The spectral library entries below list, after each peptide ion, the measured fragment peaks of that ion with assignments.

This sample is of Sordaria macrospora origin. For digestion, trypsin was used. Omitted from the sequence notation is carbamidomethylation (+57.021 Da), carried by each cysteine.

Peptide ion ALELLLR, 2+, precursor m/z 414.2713
70.066 / 0.01
72.081 / 0.04
86.097 / 1.00 = immonium L/I
91.172 / 0.01
102.055 / 0.03 = immonium E
120.081 / 0.01
126.468 / 0.01
157.133 / 0.90 = a2
158.092 / 0.01 = y1-NH3
175.119 / 0.21 = y1
185.128 / 0.35 = b2
185.163 / 0.01
197.129 / 0.03
199.180 / 0.35
204.134 / 0.03
215.139 / 0.05 = internal LE-CO
227.175 / 0.13
243.134 / 0.07 = internal LE
257.160 / 0.02
271.176 / 0.05 = y2-NH3
288.202 / 0.12 = y2
314.172 / 0.05 = b3
338.208 / 0.01 = internal LEL-H2O
356.218 / 0.04 = internal LEL
387.271 / 0.11
401.287 / 0.16 = y3
502.297 / 0.12
514.371 / 0.38 = y4
601.366 / 0.33
625.399 / 0.07 = y5-H2O
643.413 / 0.62 = y5
708.753 / 0.01
714.449 / 0.05
756.493 / 0.01 = y6
Estimated confidence: 0.99

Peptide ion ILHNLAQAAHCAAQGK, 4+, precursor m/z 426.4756
129.103 / 0.50 = y1-H2O
130.086 / 0.18 = y1-NH3
136.076 / 0.07
147.113 / 0.19 = y1
166.061 / 0.19
186.124 / 0.16 = y2-H2O
197.910 / 0.14
200.104 / 0.20 = internal AQ
200.139 / 0.17 = internal NL-CO
204.134 / 0.64 = y2
209.103 / 0.16 = internal AH
223.155 / 0.14 = internal LH-CO
228.134 / 0.14 = internal NL
234.124 / 0.15
251.150 / 0.59 = internal LH
252.109 / 0.38 = internal HN
273.674 / 0.18
280.141 / 0.07 = internal AAH
301.162 / 0.06
309.192 / 0.09
314.183 / 0.10 = y3-H2O
315.166 / 0.24 = y3-NH3
317.706 / 0.17
332.193 / 0.08 = y3
347.179 / 0.08
363.178 / 0.13
364.234 / 0.36 = b3
365.194 / 0.34 = internal LHN
386.181 / 0.53 = y7++
391.176 / 0.07
393.190 / 0.14
403.231 / 0.17 = y4
421.701 / 0.18 = y8++
436.232 / 0.11 = internal HNLA
440.173 / 0.07 = internal AAHC
450.283 / 0.21 = a4
464.230 / 0.06
474.268 / 0.40 = y5
478.277 / 0.88 = b4
492.909 / 0.17 = y14+++
511.204 / 0.06
512.245 / 0.27
541.274 / 0.14
549.314 / 0.24
551.204 / 0.08
556.769 / 0.08 = y11++
563.369 / 0.98 = a5
568.228 / 0.09
591.362 / 0.47 = b5
617.266 / 0.08 = y6-NH3
622.239 / 0.22
634.297 / 0.92 = y6
639.263 / 0.07
662.401 / 0.12 = b6
693.277 / 0.19
710.300 / 0.18
771.356 / 0.40 = y7
821.339 / 0.09
842.396 / 0.26 = y8
878.362 / 0.07
913.424 / 0.62 = y9
929.444 / 0.10
1024.466 / 1.00 = y10-NH3
1339.657 / 0.26 = y13
Estimated confidence: 0.99

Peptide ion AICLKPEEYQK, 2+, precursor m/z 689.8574
101.069 / 0.07
110.071 / 0.04
129.102 / 0.38 = y1-H2O
130.086 / 0.12 = y1-NH3
133.043 / 0.34 = immonium C(cam)
136.076 / 0.15 = immonium Y
138.055 / 0.04
147.113 / 0.22 = y1
157.134 / 0.48 = a2
185.128 / 0.17 = b2
197.128 / 0.06
214.154 / 0.05
218.150 / 0.09
227.102 / 0.03 = internal PE
240.134 / 0.04
242.186 / 0.06 = internal LK
246.127 / 0.17 = internal IC-CO
254.150 / 0.16
257.160 / 0.07 = y2-H2O
258.145 / 0.13 = y2-NH3
274.121 / 0.17 = internal IC
275.171 / 0.06 = y2
292.129 / 0.05 = internal YQ
317.162 / 0.04 = a3
345.158 / 0.66 = b3
356.145 / 0.08 = internal PEE
367.233 / 0.09
402.216 / 0.05 = internal CLK
430.246 / 0.04 = a4
438.234 / 0.13 = y3
458.240 / 0.07 = b4
485.307 / 0.14
519.207 / 0.10 = internal PEEY
567.280 / 0.11 = y4
597.794 / 0.17 = y9++
647.276 / 0.11
654.329 / 0.04 = y10++
657.777 / 0.05
696.309 / 0.03
757.351 / 0.07
775.366 / 0.08 = y6-H2O
776.343 / 0.09 = y6-NH3
793.370 / 1.00 = y6
812.429 / 0.03 = b7
872.378 / 0.03
888.436 / 0.03
894.409 / 0.30
903.446 / 0.05
904.432 / 0.04 = y7-NH3
920.418 / 0.07
921.467 / 0.36 = y7
936.376 / 0.03
940.387 / 0.05
941.472 / 0.08 = b8
1030.351 / 0.03
1034.552 / 0.23 = y8
1048.475 / 0.06
1062.492 / 0.08
1104.542 / 0.07 = b9
1160.464 / 0.05
1161.557 / 0.05
1177.538 / 0.05
1194.582 / 0.27 = y9
1232.585 / 0.06 = b10
Estimated confidence: 0.99

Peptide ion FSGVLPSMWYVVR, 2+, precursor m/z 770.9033
120.079 / 0.06 = immonium F
129.102 / 0.03
175.119 / 0.03 = y1
185.093 / 0.01 = internal PS
207.113 / 0.03 = a2
216.134 / 0.02
217.096 / 0.02 = b2-H2O
235.107 / 0.05 = b2
244.129 / 0.09 = internal SGV
261.161 / 0.01
274.118 / 0.10 = b3-H2O
292.129 / 0.08 = b3
315.208 / 0.01
329.219 / 0.01
339.202 / 0.01
345.191 / 0.02
346.176 / 0.02
357.213 / 0.04 = internal SGVL
363.203 / 0.17 = a4
387.204 / 0.02
391.197 / 0.08 = b4
405.213 / 0.01
458.277 / 0.01
459.261 / 0.03
476.286 / 0.04 = a5
504.281 / 0.02 = b5
519.264 / 0.03 = y8++
536.316 / 0.02 = y4
665.273 / 0.02 = internal PSMWY
722.398 / 0.04 = y5
764.348 / 0.02 = internal PSMWYV
853.443 / 0.02 = y6
940.470 / 0.06 = y7
1019.514 / 0.02 = y8-H2O
1020.503 / 0.02 = y8-NH3
1037.523 / 1.00 = y8
1150.610 / 0.22 = y9
1151.592 / 0.02
1249.674 / 0.01 = y10
1306.694 / 0.04 = y11
1393.737 / 0.01 = y12
Estimated confidence: 0.99

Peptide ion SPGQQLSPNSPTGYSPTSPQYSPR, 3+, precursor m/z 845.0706
181.096 / 0.03 = internal PT-H2O
185.092 / 0.02 = b2
199.108 / 0.03 = internal PT
212.103 / 0.02 = internal PN
238.119 / 0.03 = internal PTG-H2O
256.130 / 0.02 = internal PTG
268.129 / 0.04 = internal SPT-H2O
272.170 / 0.04 = y2
283.140 / 0.02 = internal PGQ
286.139 / 0.01 = internal SPT
299.134 / 0.02 = internal SPN
301.836 / 0.01
359.205 / 0.05 = y3
370.171 / 0.02 = b4
391.198 / 0.04
408.706 / 0.01 = y7-H2O++
411.198 / 0.02 = internal PGQQ
478.230 / 0.01
488.214 / 0.02
506.224 / 0.03 = internal PTGYS
522.266 / 0.05 = y4
524.280 / 0.02 = internal PGQQL
593.287 / 0.02
611.317 / 0.10 = b6
650.326 / 0.01 = y5
662.323 / 0.01
663.313 / 0.01
680.336 / 0.04 = b7-H2O
681.328 / 0.03 = b7-NH3
689.315 / 0.01
698.347 / 0.11 = b7
717.319 / 0.01
747.379 / 0.32 = y6
786.339 / 0.02
804.355 / 0.04
834.412 / 0.13 = y7
892.413 / 0.02 = b9-NH3
909.439 / 0.05 = b9
918.431 / 0.01 = y17++
925.380 / 0.01
935.457 / 0.09 = y8
961.433 / 0.02
978.462 / 0.04 = b10-H2O
979.449 / 0.05 = b10-NH3
995.456 / 0.06
996.476 / 0.13 = b10
998.372 / 0.02
1014.490 / 0.03 = y9-H2O
1015.481 / 0.02 = y9-NH3
1032.509 / 1.00 = y9
1034.505 / 0.03
1101.518 / 0.02 = y10-H2O
1119.543 / 0.37 = y10
1161.434 / 0.02
1233.581 / 0.03 = b13-H2O
1234.565 / 0.01 = b13-NH3
1251.602 / 0.04 = b13
1252.584 / 0.03
1282.594 / 0.07 = y11
1339.623 / 0.08 = y12
1440.658 / 0.03 = y13
1502.696 / 0.01
1537.709 / 0.05 = y14
Estimated confidence: 0.99